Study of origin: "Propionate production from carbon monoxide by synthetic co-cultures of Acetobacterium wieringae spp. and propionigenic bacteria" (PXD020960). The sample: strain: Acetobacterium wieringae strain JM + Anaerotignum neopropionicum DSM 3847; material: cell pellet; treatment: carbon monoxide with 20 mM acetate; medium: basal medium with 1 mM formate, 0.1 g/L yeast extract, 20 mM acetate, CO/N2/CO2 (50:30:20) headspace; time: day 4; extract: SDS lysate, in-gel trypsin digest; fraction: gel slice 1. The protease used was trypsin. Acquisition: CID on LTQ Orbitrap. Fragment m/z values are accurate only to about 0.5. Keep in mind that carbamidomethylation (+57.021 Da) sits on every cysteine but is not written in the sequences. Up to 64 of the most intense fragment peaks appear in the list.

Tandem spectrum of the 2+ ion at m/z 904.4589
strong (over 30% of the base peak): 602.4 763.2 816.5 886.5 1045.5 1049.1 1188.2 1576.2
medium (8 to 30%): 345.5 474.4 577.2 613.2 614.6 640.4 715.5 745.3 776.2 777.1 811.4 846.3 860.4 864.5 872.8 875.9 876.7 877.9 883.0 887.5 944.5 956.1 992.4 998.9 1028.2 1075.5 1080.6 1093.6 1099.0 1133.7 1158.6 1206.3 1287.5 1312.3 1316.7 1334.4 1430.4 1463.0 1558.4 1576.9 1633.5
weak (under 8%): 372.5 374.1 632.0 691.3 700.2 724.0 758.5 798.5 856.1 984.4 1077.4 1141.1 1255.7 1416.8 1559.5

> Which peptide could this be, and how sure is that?
EYVEEITQTLQELGR
How sure: near certain, 99%

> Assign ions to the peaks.
474.4 [y(4)]; 602.4 [y(5) +Q]; 715.5 [y(6) +L]; 816.5 [y(7) +T]; 944.5 [y(8) +Q]; 1045.5 [y(9) +T]; 1158.6 [y(10) +I]; 1287.5 [y(11) +E]; 1416.8 [y(12) +E]; 758.5 [y(13)^2 +V]; 763.2 [b(6)]; 864.5 [b(7) +T]; 992.4 [b(8) +Q]; 1093.6 [b(9) +T]; 1206.3 [b(10) +L]; 1576.9 [b(13) +QEL]; 798.5 [y(7)-H2O]; 374.1 [b(3)-H2O]; 632.0 [b(5)-H2O]; 745.3 [b(6)-H2O]; 846.3 [b(7)-H2O]; 1075.5 [b(9)-H2O]; 1316.7 [b(11)-H2O]